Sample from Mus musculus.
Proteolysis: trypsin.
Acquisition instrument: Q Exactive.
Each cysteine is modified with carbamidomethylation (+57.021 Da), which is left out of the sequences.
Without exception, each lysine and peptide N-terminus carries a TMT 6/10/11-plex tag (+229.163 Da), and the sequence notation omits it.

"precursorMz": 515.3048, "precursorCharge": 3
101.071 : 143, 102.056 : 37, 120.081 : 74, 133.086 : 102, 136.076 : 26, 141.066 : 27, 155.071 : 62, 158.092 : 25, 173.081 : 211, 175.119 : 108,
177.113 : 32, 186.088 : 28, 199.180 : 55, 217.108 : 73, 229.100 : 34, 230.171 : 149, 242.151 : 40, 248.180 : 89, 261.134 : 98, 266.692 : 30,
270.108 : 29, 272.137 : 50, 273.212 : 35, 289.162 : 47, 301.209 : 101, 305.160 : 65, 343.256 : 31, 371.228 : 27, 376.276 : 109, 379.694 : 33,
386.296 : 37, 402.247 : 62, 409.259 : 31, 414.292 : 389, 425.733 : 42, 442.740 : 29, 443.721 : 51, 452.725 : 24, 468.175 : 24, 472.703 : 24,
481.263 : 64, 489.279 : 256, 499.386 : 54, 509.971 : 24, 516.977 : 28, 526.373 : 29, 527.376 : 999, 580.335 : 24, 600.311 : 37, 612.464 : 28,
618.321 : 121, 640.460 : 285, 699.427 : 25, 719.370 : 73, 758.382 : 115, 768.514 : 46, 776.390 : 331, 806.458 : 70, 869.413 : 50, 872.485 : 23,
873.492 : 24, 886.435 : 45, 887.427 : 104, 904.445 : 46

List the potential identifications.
{"ALLLQGTESLNR": "very strong"}

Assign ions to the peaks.
527.376: b3+; 414.292: b2+; 776.390: y7+; 640.460: b4+; 489.279: y4+; 230.171: whole tag; 101.071: immonium Q; 618.321: y5+; 758.382: y7-H2O+; 175.119: y1+; 887.427: y8-NH3+; 301.209: b1+; 719.370: y6+; 402.247: y3+; 499.386: a3+; 443.721: y8-H2O++; 272.137: y2-NH3+; 289.162: y2+; 768.514: b5+; 904.445: y8+; 886.435: y8-H2O+; 242.151: internal LQ; 386.296: a2+; 600.311: y5-H2O+; 102.056: immonium E; 273.212: a1+; 379.694: y7-H2O++; 186.088: internal QG; 612.464: a4+; 158.092: y1-NH3+; 452.725: y8++

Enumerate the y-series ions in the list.
y1, y2, y3, y4, y5, y6, y7 and y8.

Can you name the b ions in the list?
b1, b2, b3, b4 and b5.

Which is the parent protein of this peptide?
Vesicle transport through interaction with t-SNAREs homolog 1B (Vti1b, O88384), residues 130 to 141.